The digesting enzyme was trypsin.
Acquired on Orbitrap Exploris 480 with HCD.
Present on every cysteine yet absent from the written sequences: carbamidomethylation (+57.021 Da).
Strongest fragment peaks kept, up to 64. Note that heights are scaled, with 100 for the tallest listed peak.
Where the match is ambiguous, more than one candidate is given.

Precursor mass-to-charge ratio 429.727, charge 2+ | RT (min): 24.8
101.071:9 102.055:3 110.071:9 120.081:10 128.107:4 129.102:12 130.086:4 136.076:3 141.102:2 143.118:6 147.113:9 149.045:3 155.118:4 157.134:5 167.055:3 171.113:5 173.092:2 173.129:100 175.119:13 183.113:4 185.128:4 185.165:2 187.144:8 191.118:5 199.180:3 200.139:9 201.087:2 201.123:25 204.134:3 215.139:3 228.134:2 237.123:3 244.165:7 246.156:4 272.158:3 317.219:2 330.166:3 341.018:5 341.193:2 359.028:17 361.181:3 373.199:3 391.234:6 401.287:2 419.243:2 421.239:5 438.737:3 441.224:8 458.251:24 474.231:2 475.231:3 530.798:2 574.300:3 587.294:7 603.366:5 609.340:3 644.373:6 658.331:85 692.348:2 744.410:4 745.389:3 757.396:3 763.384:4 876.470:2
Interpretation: TVAEPWR
Confidence: very high
PTMs: none; Calculated monoisotopic mass: 857.4396 Da; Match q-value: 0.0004; Precursor neutral mass: 857.439 Da; Stretches of unproven order: P5-W6
Matched peaks: imm. E at 102.055 | int(VA-CO) at 143.118 | int(VA) at 171.113 | int(AE-CO) at 173.092 | a2 at 173.129 | y1 at 175.119 | b2-H2O at 183.113 | int(AE) at 201.087 | b2 at 201.123 | a3 at 244.165 | b3 at 272.158 | y3-NH3 at 441.224 | y3 at 458.251 | y4 at 587.294 | y5 at 658.331 | y6 at 757.396
Likely interfering peptide: NIAIIAHVDHGK/3 at m/z 429.91, with y1 at 147.113 | y2 at 204.134 | b2 at 228.134 | y3 at 341.193 | y6 at 692.348 | y7 at 763.384 | y8 at 876.470